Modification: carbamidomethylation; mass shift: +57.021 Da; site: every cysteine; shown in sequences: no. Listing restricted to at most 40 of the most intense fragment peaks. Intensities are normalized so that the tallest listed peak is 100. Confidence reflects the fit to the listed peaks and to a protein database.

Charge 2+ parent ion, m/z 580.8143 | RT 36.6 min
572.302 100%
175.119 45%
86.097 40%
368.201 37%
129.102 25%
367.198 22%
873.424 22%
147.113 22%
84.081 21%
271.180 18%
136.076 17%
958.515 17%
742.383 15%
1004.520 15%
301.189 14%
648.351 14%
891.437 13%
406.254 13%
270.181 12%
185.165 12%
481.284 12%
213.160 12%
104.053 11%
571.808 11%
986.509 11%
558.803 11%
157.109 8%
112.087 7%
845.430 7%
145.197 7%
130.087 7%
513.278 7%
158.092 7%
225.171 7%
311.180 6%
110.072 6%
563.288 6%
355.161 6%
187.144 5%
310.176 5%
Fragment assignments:
- y1+, 175.119
- y6+, 648.351
- y8+, 891.437
- y9+, 1004.520
- b4+, 513.278
- b7+, 742.383
- b8+, 873.424
- b9+, 986.509
- y1-H2O+, 157.109
- y1-NH3+, 158.092
- a8+, 845.430
- a9+, 958.515
- parent-H2O++, 571.808
- parent-NH3++, 572.302
- L/I immonium, 86.097
- M immonium, 104.053
- R-NH3 immonium, 112.087
First choice: RINEGATMIR
Estimated confidence: 99%
Modified residues: none
Calculated monoisotopic mass: 1159.6132 Da
Share of listed intensity explained: 54%
Cleavages seen: 6 of 9
Source protein: Pyridoxal 5'-phosphate synthase subunit PdxS (pdxS, D8DSV8)
Stretches of unproven order: N3-E4, G5-T7

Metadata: Taxonomy: Segatella baroniae B14. The sample: strain: B14; material: cells; medium: M2-B. The sample was digested using trypsin. The fragmentation method was HCD, and the measurements were made on Q Exactive HF.